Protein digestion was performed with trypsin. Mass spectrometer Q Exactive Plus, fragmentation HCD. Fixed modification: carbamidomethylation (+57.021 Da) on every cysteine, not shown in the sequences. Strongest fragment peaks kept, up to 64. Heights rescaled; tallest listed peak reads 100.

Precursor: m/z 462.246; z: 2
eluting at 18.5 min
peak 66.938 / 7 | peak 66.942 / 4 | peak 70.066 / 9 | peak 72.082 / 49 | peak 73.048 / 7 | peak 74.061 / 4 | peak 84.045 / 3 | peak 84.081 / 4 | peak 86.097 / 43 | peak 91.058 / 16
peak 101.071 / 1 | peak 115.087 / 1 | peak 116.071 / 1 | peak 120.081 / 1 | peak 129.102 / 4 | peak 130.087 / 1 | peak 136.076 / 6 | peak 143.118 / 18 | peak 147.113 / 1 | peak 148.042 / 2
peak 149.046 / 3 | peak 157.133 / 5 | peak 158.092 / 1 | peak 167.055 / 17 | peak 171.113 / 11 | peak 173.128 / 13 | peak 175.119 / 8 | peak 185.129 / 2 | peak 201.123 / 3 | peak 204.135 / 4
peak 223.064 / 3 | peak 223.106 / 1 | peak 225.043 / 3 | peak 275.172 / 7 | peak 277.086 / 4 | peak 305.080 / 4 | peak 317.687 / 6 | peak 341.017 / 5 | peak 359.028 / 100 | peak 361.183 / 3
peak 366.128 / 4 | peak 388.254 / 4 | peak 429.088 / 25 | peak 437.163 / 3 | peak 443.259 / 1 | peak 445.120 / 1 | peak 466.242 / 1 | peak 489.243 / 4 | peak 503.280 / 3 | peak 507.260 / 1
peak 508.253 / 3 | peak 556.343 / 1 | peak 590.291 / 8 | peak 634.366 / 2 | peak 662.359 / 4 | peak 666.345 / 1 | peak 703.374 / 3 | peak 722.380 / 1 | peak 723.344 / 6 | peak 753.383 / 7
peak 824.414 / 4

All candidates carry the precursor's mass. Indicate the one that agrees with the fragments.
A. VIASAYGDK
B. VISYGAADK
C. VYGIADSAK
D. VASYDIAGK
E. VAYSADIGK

D
The b and y ion matches total 3 for A, 3 for B, 2 for C, 9 for D and 6 for E.

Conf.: 0.99
Annotated peaks: {"147.113": "y1", "204.135": "y2", "275.172": "y3", "388.254": "y4", "503.280": "y5", "666.345": "y6", "753.383": "y7", "824.414": "y8", "171.113": "b2", "129.102": "y1-H2O", "130.087": "y1-NH3", "143.118": "a2", "366.128": "internal-SYD", "437.163": "internal-ASYD", "72.082": "imm(V)", "84.081": "imm(K-NH3)", "86.097": "imm(L/I)", "136.076": "imm(Y)"}